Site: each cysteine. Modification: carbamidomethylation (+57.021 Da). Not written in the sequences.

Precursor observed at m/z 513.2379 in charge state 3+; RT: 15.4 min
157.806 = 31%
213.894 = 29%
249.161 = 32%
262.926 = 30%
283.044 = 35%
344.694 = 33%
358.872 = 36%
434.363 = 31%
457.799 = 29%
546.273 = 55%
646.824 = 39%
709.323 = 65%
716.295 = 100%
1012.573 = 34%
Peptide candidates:
- RNDESNIYENQR [0.90]
PTMs: none | Formula: C61H96N22O25 | Calculated monoisotopic mass: 1536.6917 Da | Bonds covered: 3 of 11 | Stretches of unproven order: R1-N6, E9-R12
Labelled peaks: {"y4": 546.273, "y5": 709.323, "b6": 716.295}

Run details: Sample details: organism: Plasmodium falciparum. Digestion enzyme: trypsin. The fragmentation method was HCD.